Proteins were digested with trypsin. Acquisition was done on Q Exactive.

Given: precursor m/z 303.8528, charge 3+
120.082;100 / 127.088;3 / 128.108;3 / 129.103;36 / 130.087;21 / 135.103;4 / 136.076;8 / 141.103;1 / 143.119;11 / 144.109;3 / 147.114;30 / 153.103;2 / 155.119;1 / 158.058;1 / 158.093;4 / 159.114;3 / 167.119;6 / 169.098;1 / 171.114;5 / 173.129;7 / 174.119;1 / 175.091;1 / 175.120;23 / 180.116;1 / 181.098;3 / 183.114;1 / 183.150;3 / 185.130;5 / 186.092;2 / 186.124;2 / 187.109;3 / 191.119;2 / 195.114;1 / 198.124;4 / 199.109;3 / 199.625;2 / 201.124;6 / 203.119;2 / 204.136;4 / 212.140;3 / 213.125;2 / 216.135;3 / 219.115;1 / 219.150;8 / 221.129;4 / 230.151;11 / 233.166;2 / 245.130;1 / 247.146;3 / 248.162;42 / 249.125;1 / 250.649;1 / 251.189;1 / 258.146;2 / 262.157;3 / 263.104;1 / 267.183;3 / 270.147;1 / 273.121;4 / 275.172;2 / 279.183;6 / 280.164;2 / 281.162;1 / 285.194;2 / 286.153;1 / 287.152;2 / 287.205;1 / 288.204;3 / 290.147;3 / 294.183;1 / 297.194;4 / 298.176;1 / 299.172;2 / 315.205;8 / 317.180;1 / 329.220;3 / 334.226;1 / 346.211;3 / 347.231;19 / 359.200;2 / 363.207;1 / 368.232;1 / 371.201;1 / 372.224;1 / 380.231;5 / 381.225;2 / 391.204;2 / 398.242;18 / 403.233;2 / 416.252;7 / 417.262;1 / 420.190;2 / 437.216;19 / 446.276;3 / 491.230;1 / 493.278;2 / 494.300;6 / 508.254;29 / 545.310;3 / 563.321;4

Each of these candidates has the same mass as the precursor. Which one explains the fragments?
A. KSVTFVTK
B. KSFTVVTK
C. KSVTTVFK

Candidate A. The matched b and y ions number 10 for A, 7 for B and 7 for C.

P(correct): 99%
Peak assignments: imm F 120.082; y1-H2O+ 129.103; y1-NH3+ 130.087; y1+ 147.114; internal SV-CO 159.114; internal SV-H2O 169.098; internal VT-CO 173.129; y3++ 174.119; internal VT-H2O 183.114; internal SV 187.109; b2-H2O+ 198.124; b2-NH3+ 199.109; b4-H2O++ 199.625; internal VT 201.124; b2+ 216.135; internal FV-CO 219.150; internal TF-CO 221.129; y2-H2O+ 230.151; internal FV 247.146; y2+ 248.162; internal TF 249.125; b3-H2O+ 297.194; y5++ 298.176; b3+ 315.205; y3-H2O+ 329.220; y3+ 347.231; b4-H2O+ 398.242; b4+ 416.252; y4+ 494.300; b5-H2O+ 545.310; b5+ 563.321